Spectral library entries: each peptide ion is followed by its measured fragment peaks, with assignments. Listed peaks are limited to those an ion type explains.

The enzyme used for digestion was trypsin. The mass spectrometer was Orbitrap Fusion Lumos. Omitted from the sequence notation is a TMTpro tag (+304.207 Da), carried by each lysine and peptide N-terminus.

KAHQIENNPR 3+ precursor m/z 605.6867
pico 175.119 intens. 0.27 (y1);
pico 255.145 intens. 0.59 (y2-NH3);
pico 272.172 intens. 0.51 (y2);
pico 305.213 intens. 0.24 (whole tag);
pico 369.188 intens. 0.24 (y3-NH3);
pico 369.262 intens. 0.33 (b1++);
pico 404.780 intens. 0.42 (b2++);
pico 473.311 intens. 1.00 (b3++);
pico 500.255 intens. 0.68 (y4);
pico 537.340 intens. 0.53 (b4++);
pico 629.302 intens. 0.38 (y5);
pico 658.403 intens. 0.23 (b6++);
pico 715.424 intens. 0.24 (b7++);
pico 742.385 intens. 0.76 (y6);
pico 870.446 intens. 0.83 (y7);
pico 1007.500 intens. 0.65 (y8);
pico 1078.540 intens. 0.46 (y9)
ID confidence: very high

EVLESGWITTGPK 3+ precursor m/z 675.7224
pico 159.091 intens. 0.75 (Imm-W);
pico 274.690 intens. 0.34 (y2++);
pico 305.213 intens. 0.19 (whole tag);
pico 434.256 intens. 0.15 (b1);
pico 451.319 intens. 0.37 (y1);
pico 533.323 intens. 0.23 (b2);
pico 548.372 intens. 0.79 (y2);
pico 605.391 intens. 0.58 (y3);
pico 646.410 intens. 0.28 (b3);
pico 706.438 intens. 0.25 (y4);
pico 775.452 intens. 0.28 (b4);
pico 807.489 intens. 0.29 (y5);
pico 862.488 intens. 0.16 (b5);
pico 901.497 intens. 0.18 (b6-H2O);
pico 919.503 intens. 1.00 (b6);
pico 1077.589 intens. 0.20 (a7);
pico 1105.587 intens. 0.24 (b7)
ID confidence: very high

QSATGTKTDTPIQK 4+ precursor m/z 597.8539
pico 281.679 intens. 0.12 (y2-NH3++);
pico 305.214 intens. 0.29 (whole tag);
pico 395.261 intens. 0.20 (y4++);
pico 433.272 intens. 0.22 (b1);
pico 451.319 intens. 0.77 (y1);
pico 579.378 intens. 1.00 (y2);
pico 641.883 intens. 0.34 (b7++);
pico 683.403 intens. 0.16 (b8-H2O++);
pico 749.924 intens. 0.55 (b9++);
pico 789.513 intens. 0.37 (y4);
pico 791.441 intens. 0.15 (b10-H2O++);
pico 791.941 intens. 0.18 (b10-H2O++ isotope);
pico 800.445 intens. 0.28 (b10++)
ID confidence: very high

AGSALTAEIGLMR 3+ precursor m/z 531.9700
pico 145.097 intens. 0.04 (internal TA-CO);
pico 173.091 intens. 0.08 (internal TA);
pico 175.119 intens. 0.10 (y1);
pico 197.128 intens. 0.04 (internal LT-H2O);
pico 215.139 intens. 0.02 (internal LT);
pico 289.132 intens. 0.07 (y2-NH3);
pico 302.133 intens. 0.03 (internal TAE);
pico 305.213 intens. 0.03 (whole tag);
pico 306.158 intens. 0.07 (y2);
pico 376.251 intens. 0.05 (b1);
pico 419.243 intens. 0.04 (y3);
pico 433.274 intens. 0.05 (b2);
pico 459.237 intens. 0.04 (y4-NH3);
pico 476.263 intens. 0.45 (y4);
pico 492.309 intens. 0.03 (a3);
pico 520.304 intens. 0.34 (b3);
pico 563.346 intens. 0.13 (a4);
pico 572.322 intens. 0.04 (y5-NH3);
pico 573.331 intens. 0.11 (b4-H2O);
pico 589.347 intens. 0.45 (y5);
pico 591.341 intens. 1.00 (b4);
pico 700.380 intens. 0.06 (y6-H2O);
pico 704.424 intens. 0.26 (b5);
pico 718.390 intens. 0.33 (y6);
pico 787.461 intens. 0.11 (b6-H2O);
pico 789.426 intens. 0.32 (y7);
pico 805.470 intens. 0.06 (b6);
pico 872.466 intens. 0.03 (y8-H2O);
pico 890.473 intens. 0.29 (y8);
pico 985.551 intens. 0.02 (y9-H2O);
pico 1003.562 intens. 0.03 (y9);
pico 1005.551 intens. 0.06 (b8)
ID confidence: very high